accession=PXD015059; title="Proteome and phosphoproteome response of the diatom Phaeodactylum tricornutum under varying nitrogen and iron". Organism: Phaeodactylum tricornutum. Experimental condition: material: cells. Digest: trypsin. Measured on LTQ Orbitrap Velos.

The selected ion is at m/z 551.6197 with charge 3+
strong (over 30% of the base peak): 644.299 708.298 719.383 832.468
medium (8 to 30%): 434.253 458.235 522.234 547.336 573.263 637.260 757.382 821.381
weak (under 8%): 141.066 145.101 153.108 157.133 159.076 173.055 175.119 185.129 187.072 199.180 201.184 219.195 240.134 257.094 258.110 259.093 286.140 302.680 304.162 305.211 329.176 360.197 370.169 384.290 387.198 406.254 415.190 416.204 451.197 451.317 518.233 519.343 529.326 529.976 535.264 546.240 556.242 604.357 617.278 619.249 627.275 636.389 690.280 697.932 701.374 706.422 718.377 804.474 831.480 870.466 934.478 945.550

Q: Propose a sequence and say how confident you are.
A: [iTRAQ8plex]-EIGDLIADAM[Oxidation]ER, probability 0.99

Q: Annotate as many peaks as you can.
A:
157.133,int. IA-CO
159.076,int. AD-CO
173.055,int. GD
175.119,y1
185.129,int. IA
187.072,int. AD
258.110,int. ADA
286.140,int. IGD
304.162,y2
305.211,whole tag
387.198,y3-CH4SO
406.254,a1
434.253,b1
451.197,y3
458.235,y4-CH4SO
519.343,a2
522.234,y4
529.326,b2-H2O
547.336,b2
573.263,y5-CH4SO
604.357,b3
619.249,y5-H2O
637.260,y5
644.299,y6-CH4SO
690.280,y6-H2O
701.374,b4-H2O
708.298,y6
719.383,b4
757.382,y7-CH4SO
804.474,a5
821.381,y7
832.468,b5
870.466,y8-CH4SO
934.478,y8
945.550,b6

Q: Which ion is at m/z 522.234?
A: The signal at m/z 522.234 corresponds to y4, namely the last 4 residues (AMER), charge 1+.

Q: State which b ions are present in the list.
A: b1, b2, b3, b4, b5 and b6.

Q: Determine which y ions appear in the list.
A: y1, y2, y3, y4, y5, y6, y7 and y8.

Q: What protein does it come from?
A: Mitochondria-targeted chaperonin (CPN60_1, B7FQ72), residues 181 to 192.